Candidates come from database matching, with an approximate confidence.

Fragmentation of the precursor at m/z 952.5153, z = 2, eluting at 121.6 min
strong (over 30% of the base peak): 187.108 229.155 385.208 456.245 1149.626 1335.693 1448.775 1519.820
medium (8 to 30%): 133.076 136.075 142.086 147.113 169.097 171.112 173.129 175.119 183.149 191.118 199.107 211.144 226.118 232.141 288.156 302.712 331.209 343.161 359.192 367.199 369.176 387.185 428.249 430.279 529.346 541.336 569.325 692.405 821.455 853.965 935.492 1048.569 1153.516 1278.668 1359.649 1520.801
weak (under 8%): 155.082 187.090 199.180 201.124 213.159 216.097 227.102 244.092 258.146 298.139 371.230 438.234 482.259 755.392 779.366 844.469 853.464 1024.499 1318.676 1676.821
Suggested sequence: PTK[Carboxymethyl]ALGETLNEYVVVGR
Confidence: 0.75
Lower-ranked matches: something unlisted 0.25
Annotated peaks: 1335.693 (y12); 1448.775 (y13); 1519.820 (y14); 385.208 (b3); 1149.626 (y10); 456.245 (b4); 232.141 (y2); 288.156 (internal TK[Carboxymethyl]); 935.492 (y8); 175.119 (y1); 199.107 (b2); 1278.668 (y11); 331.209 (y3); 430.279 (y4); 171.112 (a2); 359.192 (internal TK[Carboxymethyl]A); 136.075 (Y immonium); 692.405 (y6); 1048.569 (y9); 569.325 (b5); 821.455 (y7); 428.249 (a4); 541.336 (a5); 367.199 (b3-H2O); 529.346 (y5); 853.965 (y15^2+ isotope); 371.230 (internal K[Carboxymethyl]AL); 755.392 (b7); 258.146 (internal K[Carboxymethyl]A); 1318.676 (y12-NH3); 853.464 (y15^2+); 438.234 (b4-H2O); 244.092 (internal NE); 216.097 (internal NE-CO)

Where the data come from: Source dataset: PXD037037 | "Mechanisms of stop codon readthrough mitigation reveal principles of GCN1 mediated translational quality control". Species in the dataset: Caenorhabditis elegans and Homo sapiens. Proteolytic enzyme: trypsin. Spectra from Q Exactive HF, fragmentation method HCD.